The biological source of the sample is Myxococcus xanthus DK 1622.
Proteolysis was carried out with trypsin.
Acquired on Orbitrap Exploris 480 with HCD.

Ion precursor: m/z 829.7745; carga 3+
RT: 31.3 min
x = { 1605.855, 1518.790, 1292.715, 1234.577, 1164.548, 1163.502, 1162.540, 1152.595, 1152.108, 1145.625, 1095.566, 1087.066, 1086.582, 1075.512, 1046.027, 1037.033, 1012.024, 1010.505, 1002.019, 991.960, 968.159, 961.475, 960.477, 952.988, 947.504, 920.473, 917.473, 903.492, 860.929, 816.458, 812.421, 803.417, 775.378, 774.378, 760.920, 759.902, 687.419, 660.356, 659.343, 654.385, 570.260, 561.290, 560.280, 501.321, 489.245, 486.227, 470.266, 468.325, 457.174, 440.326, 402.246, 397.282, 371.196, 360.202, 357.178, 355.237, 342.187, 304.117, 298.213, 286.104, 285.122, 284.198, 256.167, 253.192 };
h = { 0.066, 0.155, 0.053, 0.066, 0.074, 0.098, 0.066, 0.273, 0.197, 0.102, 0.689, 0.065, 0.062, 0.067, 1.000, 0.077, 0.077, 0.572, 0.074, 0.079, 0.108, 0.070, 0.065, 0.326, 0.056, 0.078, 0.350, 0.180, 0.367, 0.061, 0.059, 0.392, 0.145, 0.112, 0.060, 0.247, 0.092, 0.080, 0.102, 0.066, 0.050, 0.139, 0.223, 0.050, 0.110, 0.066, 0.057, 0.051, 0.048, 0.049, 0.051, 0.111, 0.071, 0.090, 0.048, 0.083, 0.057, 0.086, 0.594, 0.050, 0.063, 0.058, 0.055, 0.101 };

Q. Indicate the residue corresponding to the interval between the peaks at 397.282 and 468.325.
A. They sit 71.043 apart, and that matches alanine (A) (residue mass 71.037).

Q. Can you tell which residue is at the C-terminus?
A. R (arginine).

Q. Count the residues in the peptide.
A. It contains 23 residues.

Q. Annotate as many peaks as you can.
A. 402.246: y3 +NLR | 501.321: y4 +V | 687.419: y6 +SV | 816.458: y7 +E | 903.492: y8 +S | 1145.625: y10 +NK | 1292.715: y11 +F | 1518.790: y13 +PE | 759.902: y13++ | 1605.855: y14 +S | 803.417: y14++ | 860.929: y15++ +D | 917.473: y16++ +L | 952.988: y17++ +A | 1010.505: y18++ +D | 1046.027: y19++ +A | 1095.566: y20++ +V | 1152.108: y21++ +I | 298.213: b3 +ALI | 397.282: b4 +V | 468.325: b5 +A | 654.385: b7 +DA | 1037.033: y19-H2O++ | 440.326: a5 | 284.198: int IVA | 357.178: int VADA | 371.196: int ADAL

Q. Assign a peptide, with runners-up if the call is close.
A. ALIVADALDSPEFNKSESVVNLR
Confidence: very strong, 99%
Looks chimeric with: SDTLSPMLYDQASDWDVAEANR [z=3] - 304.117: b3 | 360.202: y3 | 489.245: y4 | 560.280: y5 | 774.378: y7